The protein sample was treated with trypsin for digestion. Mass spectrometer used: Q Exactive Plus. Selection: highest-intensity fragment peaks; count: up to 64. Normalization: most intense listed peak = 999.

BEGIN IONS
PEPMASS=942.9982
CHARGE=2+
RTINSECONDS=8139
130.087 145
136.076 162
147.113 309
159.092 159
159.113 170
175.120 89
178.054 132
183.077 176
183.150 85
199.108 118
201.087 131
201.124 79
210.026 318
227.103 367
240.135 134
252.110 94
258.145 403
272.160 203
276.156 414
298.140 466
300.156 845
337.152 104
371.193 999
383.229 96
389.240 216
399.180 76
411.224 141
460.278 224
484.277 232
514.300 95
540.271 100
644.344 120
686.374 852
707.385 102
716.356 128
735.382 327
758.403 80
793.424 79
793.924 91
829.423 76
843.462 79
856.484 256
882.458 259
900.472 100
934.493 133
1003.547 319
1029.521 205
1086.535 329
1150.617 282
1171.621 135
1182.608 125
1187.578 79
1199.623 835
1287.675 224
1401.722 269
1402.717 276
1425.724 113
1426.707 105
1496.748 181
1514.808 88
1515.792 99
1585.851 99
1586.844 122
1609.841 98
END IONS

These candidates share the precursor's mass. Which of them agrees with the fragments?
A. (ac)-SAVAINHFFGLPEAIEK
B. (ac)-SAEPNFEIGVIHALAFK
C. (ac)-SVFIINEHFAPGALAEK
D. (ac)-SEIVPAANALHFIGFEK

Answer: A
b and y ion matches: 26 for A, 2 for B, 5 for C and 3 for D.

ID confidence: very strong
What each peak is:
130.087  y1-NH3
147.113  y1
183.077  b2-H2O
199.108  int(PE-CO)
201.087  b2
227.103  int(PE)
252.110  int(NH)
258.145  y2-H2O
272.160  a3
276.156  y2
298.140  int(PEA)
300.156  b3
371.193  b4
389.240  y3
399.180  int(NHF)
411.224  int(LPEA)
460.278  y4
484.277  b5
540.271  int(PEAIE)
644.344  y11(2+)
686.374  y6
707.385  a7
735.382  b7
793.424  y14(2+)
793.924  y14(2+) isotope
856.484  y8
882.458  b8
934.493  precursor-NH3(2+)
1003.547  y9
1029.521  b9
1086.535  b10
1150.617  y10
1171.621  a11
1182.608  b11-NH3
1199.623  b11
1287.675  y11
1401.722  y12
1402.717  y12 isotope
1425.724  b13
1496.748  b14
1514.808  y13
1585.851  y14
1586.844  y14 isotope
1609.841  b15